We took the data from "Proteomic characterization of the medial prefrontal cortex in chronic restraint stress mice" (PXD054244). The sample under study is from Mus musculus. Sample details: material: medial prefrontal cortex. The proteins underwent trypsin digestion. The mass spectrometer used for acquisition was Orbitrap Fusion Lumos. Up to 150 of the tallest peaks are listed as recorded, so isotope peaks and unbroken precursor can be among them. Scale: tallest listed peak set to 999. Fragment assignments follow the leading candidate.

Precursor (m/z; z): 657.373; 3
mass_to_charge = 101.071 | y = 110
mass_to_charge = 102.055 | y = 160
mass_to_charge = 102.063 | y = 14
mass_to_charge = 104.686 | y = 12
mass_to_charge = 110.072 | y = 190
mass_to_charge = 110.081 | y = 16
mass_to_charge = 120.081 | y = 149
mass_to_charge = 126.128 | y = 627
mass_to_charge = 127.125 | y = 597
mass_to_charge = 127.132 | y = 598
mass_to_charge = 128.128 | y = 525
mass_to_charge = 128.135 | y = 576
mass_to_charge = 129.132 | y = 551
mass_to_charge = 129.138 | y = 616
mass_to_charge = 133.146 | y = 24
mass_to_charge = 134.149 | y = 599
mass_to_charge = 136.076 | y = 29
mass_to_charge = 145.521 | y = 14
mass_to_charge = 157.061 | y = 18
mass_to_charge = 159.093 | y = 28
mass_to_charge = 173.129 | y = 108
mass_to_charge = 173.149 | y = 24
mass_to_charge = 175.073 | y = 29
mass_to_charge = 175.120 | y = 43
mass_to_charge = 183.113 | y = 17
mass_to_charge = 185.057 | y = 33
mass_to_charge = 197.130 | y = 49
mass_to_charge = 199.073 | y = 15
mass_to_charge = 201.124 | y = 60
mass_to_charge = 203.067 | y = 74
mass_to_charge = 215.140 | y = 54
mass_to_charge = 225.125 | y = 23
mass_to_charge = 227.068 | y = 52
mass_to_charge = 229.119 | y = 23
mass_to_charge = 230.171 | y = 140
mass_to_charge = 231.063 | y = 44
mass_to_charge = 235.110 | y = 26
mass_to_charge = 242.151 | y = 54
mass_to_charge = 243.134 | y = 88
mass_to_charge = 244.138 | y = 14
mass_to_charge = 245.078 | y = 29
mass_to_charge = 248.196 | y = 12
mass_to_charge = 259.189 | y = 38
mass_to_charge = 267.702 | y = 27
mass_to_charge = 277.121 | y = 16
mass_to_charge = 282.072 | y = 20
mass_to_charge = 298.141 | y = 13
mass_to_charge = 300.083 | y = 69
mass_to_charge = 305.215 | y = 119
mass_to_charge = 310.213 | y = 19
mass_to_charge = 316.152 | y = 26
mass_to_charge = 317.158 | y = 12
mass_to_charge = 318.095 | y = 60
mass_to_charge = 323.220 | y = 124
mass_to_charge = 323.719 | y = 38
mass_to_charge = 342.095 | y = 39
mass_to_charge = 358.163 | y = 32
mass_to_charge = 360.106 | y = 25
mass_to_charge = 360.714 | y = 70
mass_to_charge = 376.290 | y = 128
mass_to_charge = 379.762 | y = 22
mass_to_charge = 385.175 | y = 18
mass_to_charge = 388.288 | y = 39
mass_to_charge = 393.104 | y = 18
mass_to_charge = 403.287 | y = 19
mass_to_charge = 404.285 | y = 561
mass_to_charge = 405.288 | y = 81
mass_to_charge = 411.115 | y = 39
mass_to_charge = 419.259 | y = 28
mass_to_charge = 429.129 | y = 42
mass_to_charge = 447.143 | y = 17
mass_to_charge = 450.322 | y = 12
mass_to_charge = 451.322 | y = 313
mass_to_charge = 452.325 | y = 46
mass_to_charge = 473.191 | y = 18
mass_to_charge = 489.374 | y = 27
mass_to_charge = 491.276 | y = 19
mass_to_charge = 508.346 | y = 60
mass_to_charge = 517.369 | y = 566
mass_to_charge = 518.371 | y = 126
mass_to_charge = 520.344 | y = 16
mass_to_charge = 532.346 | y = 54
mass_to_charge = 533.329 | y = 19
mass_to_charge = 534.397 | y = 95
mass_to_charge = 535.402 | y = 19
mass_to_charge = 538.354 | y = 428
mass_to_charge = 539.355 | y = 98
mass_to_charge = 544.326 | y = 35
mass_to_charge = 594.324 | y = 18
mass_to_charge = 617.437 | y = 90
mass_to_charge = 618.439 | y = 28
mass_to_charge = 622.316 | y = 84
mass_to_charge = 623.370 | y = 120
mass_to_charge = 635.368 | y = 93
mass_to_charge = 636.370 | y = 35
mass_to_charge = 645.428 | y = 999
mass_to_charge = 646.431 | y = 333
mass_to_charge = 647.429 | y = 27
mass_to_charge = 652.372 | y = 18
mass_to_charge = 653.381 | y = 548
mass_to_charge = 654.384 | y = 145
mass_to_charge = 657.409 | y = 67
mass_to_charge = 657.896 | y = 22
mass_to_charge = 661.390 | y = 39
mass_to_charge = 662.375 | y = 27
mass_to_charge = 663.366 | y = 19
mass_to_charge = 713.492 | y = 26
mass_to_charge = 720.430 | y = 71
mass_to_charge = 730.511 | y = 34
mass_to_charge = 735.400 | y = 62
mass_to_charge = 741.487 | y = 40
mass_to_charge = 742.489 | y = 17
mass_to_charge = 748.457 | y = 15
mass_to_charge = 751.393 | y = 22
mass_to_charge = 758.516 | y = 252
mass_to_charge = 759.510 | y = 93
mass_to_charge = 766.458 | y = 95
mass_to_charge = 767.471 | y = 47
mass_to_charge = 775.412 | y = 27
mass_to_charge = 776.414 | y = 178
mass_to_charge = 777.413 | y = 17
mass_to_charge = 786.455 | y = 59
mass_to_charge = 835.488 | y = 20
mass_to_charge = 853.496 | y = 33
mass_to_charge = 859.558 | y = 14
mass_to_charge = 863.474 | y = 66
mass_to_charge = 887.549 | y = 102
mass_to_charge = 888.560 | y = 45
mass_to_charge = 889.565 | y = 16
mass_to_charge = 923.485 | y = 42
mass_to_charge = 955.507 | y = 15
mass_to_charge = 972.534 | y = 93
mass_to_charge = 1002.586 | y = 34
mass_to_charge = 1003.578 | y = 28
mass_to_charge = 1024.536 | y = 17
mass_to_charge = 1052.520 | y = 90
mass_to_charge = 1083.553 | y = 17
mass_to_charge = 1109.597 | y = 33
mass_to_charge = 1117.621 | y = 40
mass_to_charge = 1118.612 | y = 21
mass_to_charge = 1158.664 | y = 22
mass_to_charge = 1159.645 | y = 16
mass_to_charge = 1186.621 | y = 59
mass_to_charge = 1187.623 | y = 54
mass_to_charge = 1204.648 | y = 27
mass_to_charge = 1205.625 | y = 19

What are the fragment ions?
imm Q 101.071; imm E 102.055; tag reporter 126.128; tag reporter 127.125; tag reporter 127.132; tag reporter 128.128; tag reporter 128.135; tag reporter 129.132; tag reporter 129.138; tag reporter 133.146; tag reporter 134.149; int(SL-CO) 173.129; int(DS-CO) 175.073; int(SL-H2O) 183.113; int(DS-H2O) 185.057; int(SL) 201.124; int(DS) 203.067; int(LE-CO) 215.140; int(LE-H2O) 225.125; int(ED-H2O) 227.068; int(LD) 229.119; int(DD) 231.063; int(LQ) 242.151; int(LE) 243.134; int(LE) 13C 244.138; int(ED) 245.078; int(DSL-H2O) 298.141; int(DDS-H2O) 300.083; tag ion 305.215; int(DSL) 316.152; int(DSL) 13C 317.158; int(DDS) 318.095; int(EDD-H2O) 342.095; int(LED) 358.163; int(EDD) 360.106; a1 376.290; b1 404.285; b1 13C 405.288; y1 451.322; y1 13C 452.325; int(LEDD) 473.191; a2 489.374; b2 517.369; b2 13C 518.371; y2-H2O 520.344; y2 538.354; y2 13C 539.355; a3 617.437; a3 13C 618.439; y3-H2O 635.368; y3-H2O 13C 636.370; b3 645.428; b3 13C 646.431; b3 13C2 647.429; y3 653.381; y3 13C 654.384; b4-NH3 741.487; b4-NH3 13C 742.489; y4-H2O 748.457; b4 758.516; y4 766.458; y11-NH3^2 775.412; y5-H2O 835.488; y5 853.496; a5 859.558; b5 887.549; b5 13C 888.560; b5 13C2 889.565; b6 1002.586; y7 1083.553; b7 1117.621; b8-H2O 1186.621; b8-H2O 13C 1187.623; b8 1204.648

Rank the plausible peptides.
[+304.2071]-VLQLEDDSLDSK[+304.2071], 99%
Probable co-eluting peptide: [+304.2071]-EGMLQHWELGQALR/3 at m/z 658.02, with y1 175.120; y5 544.326; y6 657.409; y7 786.455; y8 972.534; y9 1109.597